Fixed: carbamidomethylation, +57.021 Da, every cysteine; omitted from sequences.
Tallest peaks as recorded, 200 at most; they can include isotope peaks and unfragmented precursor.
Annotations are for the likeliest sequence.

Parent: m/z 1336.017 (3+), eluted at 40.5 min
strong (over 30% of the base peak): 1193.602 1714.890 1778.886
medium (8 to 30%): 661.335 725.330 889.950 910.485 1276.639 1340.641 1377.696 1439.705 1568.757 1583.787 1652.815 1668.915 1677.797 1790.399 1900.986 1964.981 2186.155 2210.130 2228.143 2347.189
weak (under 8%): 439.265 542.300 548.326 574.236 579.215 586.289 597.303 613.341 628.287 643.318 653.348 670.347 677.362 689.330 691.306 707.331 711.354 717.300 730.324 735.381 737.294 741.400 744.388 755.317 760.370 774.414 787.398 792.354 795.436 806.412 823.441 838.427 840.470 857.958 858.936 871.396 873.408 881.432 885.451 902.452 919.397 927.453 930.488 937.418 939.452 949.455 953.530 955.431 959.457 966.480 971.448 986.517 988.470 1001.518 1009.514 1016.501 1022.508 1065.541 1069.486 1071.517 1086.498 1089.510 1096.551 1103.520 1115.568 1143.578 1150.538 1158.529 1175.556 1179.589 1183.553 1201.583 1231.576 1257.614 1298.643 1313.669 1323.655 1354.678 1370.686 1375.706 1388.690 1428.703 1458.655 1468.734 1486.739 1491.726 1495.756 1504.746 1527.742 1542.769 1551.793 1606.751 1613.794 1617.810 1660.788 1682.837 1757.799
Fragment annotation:
542.300 b5
548.326 y4
586.289 internal-PLEVM(+15.99)
597.303 y10 2+
670.347 b6
677.362 y5
711.354 y12-H2O 2+
741.400 b7
806.412 y6-H2O
823.441 b8-NH3
840.470 b8
881.432 y15-NH3 2+
889.950 y15 2+
930.488 y16-H2O 2+
953.530 b9
1009.514 y8
1096.551 y9
1193.602 y10
1276.639 y11-CH4SO
1298.643 b12
1340.641 y11
1354.678 y25 2+
1375.706 y12-CH4SO
1439.705 y12
1504.746 y13-CH4SO
1527.742 b30 2+
1551.793 y29-CH4SO 2+
1568.757 y13
1583.787 y29 2+
1714.890 y15-CH4SO
1778.886 y15
1900.986 y17-CH4SO
1964.981 y17
2210.130 b22-H2O
2228.143 b22
Potential peptides:
* LNTVNQAVITEDGSGKVESVSVPLEVM(+15.99)PSGQFEPLYR [fairly confident]
PTMs: oxidation on M27; Theoretical neutral mass: 4005.0041 Da; Matched intensity: 56%; Cleavages seen: 17 of 36; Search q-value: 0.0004; Precursor neutral mass: 4005.029 Da; Residues the ladder does not order: L1-N5, T10-D12, G13-V20, S21-V22, P23-L24, Q31-F32, P34-R37

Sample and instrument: The material is from Arabidopsis thaliana. Recorded for this sample: strain: Col-0; time: 2.5 weeks growth; medium: soil, 16 hour photoperiod. Digestion of the proteins employed trypsin. Spectrometer: Q Exactive.